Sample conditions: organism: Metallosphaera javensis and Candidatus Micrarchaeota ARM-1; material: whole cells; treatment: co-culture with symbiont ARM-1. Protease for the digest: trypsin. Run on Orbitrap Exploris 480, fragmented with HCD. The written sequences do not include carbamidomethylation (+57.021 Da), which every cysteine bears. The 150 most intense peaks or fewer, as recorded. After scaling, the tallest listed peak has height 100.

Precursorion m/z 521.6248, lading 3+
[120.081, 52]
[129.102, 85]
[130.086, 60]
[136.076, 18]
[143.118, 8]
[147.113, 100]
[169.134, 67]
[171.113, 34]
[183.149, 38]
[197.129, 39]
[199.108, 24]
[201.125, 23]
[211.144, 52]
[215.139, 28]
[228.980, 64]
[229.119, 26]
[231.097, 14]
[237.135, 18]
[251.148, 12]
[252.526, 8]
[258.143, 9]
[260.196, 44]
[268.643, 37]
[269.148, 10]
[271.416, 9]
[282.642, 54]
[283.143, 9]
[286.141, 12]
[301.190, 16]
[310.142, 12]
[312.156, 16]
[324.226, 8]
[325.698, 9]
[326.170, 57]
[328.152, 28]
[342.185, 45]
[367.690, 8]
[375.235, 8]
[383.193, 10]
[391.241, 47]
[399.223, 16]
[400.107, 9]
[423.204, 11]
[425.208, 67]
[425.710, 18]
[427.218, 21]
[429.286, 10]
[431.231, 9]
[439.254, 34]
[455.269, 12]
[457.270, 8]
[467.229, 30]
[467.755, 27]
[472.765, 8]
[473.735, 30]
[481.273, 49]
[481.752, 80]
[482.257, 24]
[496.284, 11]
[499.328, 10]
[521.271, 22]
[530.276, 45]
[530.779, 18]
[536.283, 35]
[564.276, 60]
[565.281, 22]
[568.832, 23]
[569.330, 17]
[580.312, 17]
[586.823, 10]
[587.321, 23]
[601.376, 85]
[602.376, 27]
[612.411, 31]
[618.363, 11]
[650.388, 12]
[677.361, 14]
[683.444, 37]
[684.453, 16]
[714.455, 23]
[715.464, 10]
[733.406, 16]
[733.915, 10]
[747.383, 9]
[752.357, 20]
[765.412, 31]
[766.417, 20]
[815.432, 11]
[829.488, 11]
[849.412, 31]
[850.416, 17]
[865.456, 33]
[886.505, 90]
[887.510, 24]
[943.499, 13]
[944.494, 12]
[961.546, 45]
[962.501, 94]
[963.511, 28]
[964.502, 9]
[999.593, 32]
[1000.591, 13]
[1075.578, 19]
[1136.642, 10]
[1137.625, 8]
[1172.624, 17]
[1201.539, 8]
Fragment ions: y1 147.113 | y2 260.196 | y3 391.241 | y5 601.376 | y5²⁺ 301.190 | y6 714.455 | y7 829.488 | y8 886.505 | y9 999.593 | y10 1136.642 | y10²⁺ 568.832 | y11²⁺ 618.363 | y13²⁺ 733.406 | b2 199.108 | b3 328.152 | b4 427.218 | b5 564.276 | b5²⁺ 282.642 | b6 677.361 | b7²⁺ 367.690 | b8 849.412 | b8²⁺ 425.208 | b9 962.501 | b9²⁺ 481.752 | b10²⁺ 530.276 | b11 1172.624 | b11²⁺ 586.823 | y1-H2O 129.102 | y1-NH3 130.086 | b3-H2O 310.142 | a2 171.113 | a4 399.223 | a5 536.283 | internal IP-CO 183.149 | internal EV-CO 201.125 | internal IP 211.144 | internal EV 229.119 | internal TE 231.097 | internal VH 237.135 | internal HI 251.148 | internal IGD 286.141 | internal IPI 324.226 | internal DIP 326.170 | internal PIM 342.185 | internal GDIP 383.193 | internal DIPI 439.254 | internal IPIM 455.269 | b5²⁺ isotope 283.143 | b8²⁺ isotope 425.710 | b9²⁺ isotope 482.257 | b10²⁺ isotope 530.779 | b5 isotope 565.281 | y10²⁺ isotope 569.330 | y5 isotope 602.376 | y6 isotope 715.464 | b8 isotope 850.416 | y8 isotope 887.510 | b9 isotope 963.511 | y9 isotope 1000.591
ID: PTEVHIGDIPIMLK (99%)
Mods: none; Molecular formula: C71H119N17O20S; Monoisotopic mass: 1561.8538 Da; Precursor error: -0.8 ppm; Share of listed intensity explained: 65%; Cleavages seen: 13 of 13; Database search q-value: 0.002; Peptide ends: one end was not made by the enzyme